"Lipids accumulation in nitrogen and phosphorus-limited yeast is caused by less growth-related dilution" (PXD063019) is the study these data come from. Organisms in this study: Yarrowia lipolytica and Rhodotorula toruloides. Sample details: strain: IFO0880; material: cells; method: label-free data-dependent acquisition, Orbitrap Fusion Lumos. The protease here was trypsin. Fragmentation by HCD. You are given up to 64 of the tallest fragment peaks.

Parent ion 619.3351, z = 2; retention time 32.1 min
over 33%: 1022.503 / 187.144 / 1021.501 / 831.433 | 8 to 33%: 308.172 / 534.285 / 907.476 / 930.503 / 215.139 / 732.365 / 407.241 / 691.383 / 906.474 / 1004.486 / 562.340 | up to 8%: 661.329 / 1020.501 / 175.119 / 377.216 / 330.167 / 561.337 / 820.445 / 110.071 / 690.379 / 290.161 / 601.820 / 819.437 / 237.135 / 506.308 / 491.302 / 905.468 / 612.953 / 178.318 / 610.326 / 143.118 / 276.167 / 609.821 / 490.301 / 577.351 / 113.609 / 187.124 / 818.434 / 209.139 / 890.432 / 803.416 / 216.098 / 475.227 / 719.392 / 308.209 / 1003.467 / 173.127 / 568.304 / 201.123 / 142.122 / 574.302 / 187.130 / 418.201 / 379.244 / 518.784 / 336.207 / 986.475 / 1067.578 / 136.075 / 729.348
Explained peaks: 175.119 (y1 +R); 418.201 (y3 +NE); 475.227 (y4 +G); 574.302 (y5 +V); 661.329 (y6 +S); 732.365 (y7 +A); 831.433 (y8 +V); 930.503 (y9 +V); 534.285 (y10++ +H); 308.172 (b3 +GIH); 407.241 (b4 +V); 506.308 (b5 +V); 577.351 (b6 +A); 290.161 (b3-H2O); 143.118 (a2); 379.244 (a4); 610.326 (p-H2O++); 110.071 (imm. H)
Interpretation: GIHVVASVGNER (very strong, 99%)
Modified residues: none
Precursor neutral mass: 1236.656 Da
Likely co-fragmented peptide: TIDSQEALTTR [z=2] - 215.139 (b2); 276.167 (y2); 330.167 (b3); 377.216 (y3); 490.301 (y4); 561.337 (y5); 690.379 (y6); 818.434 (y7); 905.468 (y8); 1020.501 (y9)